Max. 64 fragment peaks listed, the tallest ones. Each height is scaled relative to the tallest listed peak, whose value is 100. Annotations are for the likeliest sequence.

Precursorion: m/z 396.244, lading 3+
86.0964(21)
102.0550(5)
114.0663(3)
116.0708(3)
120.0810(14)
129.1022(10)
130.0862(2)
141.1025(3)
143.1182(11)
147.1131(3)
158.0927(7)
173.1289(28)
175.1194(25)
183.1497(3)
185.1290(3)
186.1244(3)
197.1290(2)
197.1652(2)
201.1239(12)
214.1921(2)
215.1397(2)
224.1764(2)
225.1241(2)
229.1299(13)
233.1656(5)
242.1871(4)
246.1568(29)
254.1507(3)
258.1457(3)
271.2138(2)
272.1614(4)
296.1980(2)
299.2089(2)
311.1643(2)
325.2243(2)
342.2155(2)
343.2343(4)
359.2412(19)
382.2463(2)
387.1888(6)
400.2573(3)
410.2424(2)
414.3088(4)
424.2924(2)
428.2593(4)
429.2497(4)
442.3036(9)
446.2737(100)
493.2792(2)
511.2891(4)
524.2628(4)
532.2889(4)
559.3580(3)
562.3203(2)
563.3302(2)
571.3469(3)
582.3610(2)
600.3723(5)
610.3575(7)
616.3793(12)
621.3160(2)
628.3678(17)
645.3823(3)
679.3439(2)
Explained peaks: 86.0964: L/I immonium; 102.0550: E immonium; 158.0927: y1-NH3; 173.1289: internal TV-CO; 175.1194: y1; 185.1290: internal LA; 197.1290: internal LT-H2O; 201.1239: internal TV; 214.1921: a2; 215.1397: internal LT; 224.1764: b2-H2O; 229.1299: y2-NH3; 242.1871: b2; 246.1568: y2; 254.1507: internal SLA-H2O; 258.1457: internal GIS; 272.1614: internal SLA; 325.2243: b3-H2O; 342.2155: y3-NH3; 343.2343: b3; 359.2412: y3; 387.1888: internal TVEG; 414.3088: a4; 424.2924: b4-H2O; 428.2593: y4-H2O; 429.2497: y4-NH3; 442.3036: b4; 446.2737: y4; 559.3580: y5; 571.3469: b5; 600.3723: a6; 610.3575: b6-H2O; 616.3793: y6; 628.3678: b6
First choice: KLTVEGISLAR (99%)
Modifications: none | Elemental formula: C52H95N15O16 | Monoisotopic mass: 1185.7081 Da | Matched intensity: 78% | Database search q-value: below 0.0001 | Protein's organism: Pisum sativum | Neutral mass: 1185.710 Da

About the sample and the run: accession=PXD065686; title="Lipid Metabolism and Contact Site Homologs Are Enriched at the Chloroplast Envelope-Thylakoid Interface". organism=Lathyrus oleraceus. Recorded for this sample: material: chloroplast membrane fraction; extract: sucrose gradient membrane fraction, in-gel tryptic digest. Proteolysis was carried out with trypsin. Mass spectrometer: Orbitrap Eclipse.